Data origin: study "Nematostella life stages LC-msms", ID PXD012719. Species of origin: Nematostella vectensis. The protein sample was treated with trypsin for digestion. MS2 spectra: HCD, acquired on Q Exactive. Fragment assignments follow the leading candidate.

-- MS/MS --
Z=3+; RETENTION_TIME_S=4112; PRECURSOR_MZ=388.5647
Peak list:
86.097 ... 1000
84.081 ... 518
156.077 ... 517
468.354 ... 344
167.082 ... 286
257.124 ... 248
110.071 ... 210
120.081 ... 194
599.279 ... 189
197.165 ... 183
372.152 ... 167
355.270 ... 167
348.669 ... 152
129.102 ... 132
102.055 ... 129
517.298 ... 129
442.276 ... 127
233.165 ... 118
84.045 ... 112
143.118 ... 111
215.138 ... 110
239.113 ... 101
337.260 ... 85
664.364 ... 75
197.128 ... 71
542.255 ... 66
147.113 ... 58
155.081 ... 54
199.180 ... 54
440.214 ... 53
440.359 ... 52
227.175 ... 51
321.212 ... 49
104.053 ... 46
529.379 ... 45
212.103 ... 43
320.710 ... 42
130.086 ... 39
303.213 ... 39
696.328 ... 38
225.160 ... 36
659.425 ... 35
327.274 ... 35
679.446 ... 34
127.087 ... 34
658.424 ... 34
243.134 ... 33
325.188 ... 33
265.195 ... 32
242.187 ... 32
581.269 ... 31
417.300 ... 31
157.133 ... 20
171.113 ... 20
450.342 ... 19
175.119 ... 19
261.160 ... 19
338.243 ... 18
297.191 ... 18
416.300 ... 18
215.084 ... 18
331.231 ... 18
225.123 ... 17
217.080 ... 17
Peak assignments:
immonium K-NH3 84.081
immonium L/I 86.097
immonium H 110.071
PG-CO internal 127.087
GI-CO internal 143.118
PG internal 155.081
y1 156.077
GI internal 171.113
LI-CO internal 199.180
PGG internal 212.103
DT internal 217.080
b2-NH3 225.160
LI internal 227.175
y2-H2O 239.113
b2 242.187
y2 257.124
LPGG internal 325.188
a3 327.274
b3-H2O 337.260
b3-NH3 338.243
y7^2+ 348.669
b3 355.270
y3 372.152
PGGID internal 440.214
a4 440.359
b4-H2O 450.342
b4 468.354
y5 542.255
y6-H2O 581.269
y6 599.279
b7 679.446
y7 696.328
Match: KLILPGGIDTH (confidence 99%)
Chemical formula: C53H90N14O15; Precursor error: +1.1 ppm; Share of listed intensity explained: 66%; Protein: dihydropyrimidinase (NEMVEDRAFT_v1g161336, A7RPQ7); Residues: 57-67; Precursor neutral mass: 1162.672 Da; Stretches of unproven order: K1-L2